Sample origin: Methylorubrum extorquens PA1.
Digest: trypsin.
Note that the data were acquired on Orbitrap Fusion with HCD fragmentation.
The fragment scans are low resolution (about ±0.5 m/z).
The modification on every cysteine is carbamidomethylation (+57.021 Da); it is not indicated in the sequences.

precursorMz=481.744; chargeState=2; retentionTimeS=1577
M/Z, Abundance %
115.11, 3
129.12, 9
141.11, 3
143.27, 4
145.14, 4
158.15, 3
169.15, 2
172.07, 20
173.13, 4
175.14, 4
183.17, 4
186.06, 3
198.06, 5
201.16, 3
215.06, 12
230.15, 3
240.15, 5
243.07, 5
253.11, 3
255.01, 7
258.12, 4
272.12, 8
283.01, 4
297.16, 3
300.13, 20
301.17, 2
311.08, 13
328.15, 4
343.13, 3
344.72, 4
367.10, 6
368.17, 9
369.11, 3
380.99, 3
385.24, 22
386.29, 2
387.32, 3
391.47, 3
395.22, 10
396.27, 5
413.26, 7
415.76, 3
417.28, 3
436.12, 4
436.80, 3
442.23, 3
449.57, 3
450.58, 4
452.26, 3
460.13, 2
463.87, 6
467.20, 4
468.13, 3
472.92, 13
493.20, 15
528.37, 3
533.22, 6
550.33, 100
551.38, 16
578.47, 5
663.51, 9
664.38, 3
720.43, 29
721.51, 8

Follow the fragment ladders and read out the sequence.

Precursor (2+) at m/z 481.744: neutral mass 961.473 Da.

y series, reading in from the C-terminus, initial value water plus a proton (19.018):
y1 175.14: +156.12 = R
y? 493.20: +318.06 = an unread stretch
y? 550.33: +57.13 = G
y? 663.51: +113.18 = L/I
y? 720.43: +56.92 = G
From the last y ion to the intact peptide (MH+): 242.05 = perhaps E + L/I, or K/Q + N (order unknown)

b ions in order from the N-terminus, measured from a proton (1.007):
b? 115.11: +114.10 = a gap consistent with N, or G + G
b? 172.07: +56.96 = G
b? 243.07: +71.00 = A
b? 300.13: +57.06 = G
b? 413.26: +113.13 = L/I

That gives [114.10 Da]GAGLG[318.06 Da]R; these steps do not settle the rest. Each L may be isoleucine.

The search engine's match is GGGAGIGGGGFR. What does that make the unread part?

- GG: calculated 114.043, observed 114.10
- GGGF: calculated 318.133, observed 318.06
Whole peptide: calculated 961.473 Da, measured 961.473.

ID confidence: 99%
Peaks accounted for: [(115.11, "b2"), (158.15, "y1-NH3"), (172.07, "b3"), (175.14, "y1"), (215.06, "a4"), (243.07, "b4"), (272.12, "a5"), (300.13, "b5"), (385.24, "a6"), (395.22, "b6-H2O"), (413.26, "b6"), (452.26, "b7-H2O"), (472.92, "precursor-H2O(2+)"), (493.20, "y5"), (533.22, "y6-NH3"), (550.33, "y6"), (551.38, "y6+i"), (663.51, "y7"), (664.38, "y7+i"), (720.43, "y8"), (721.51, "y8+i")]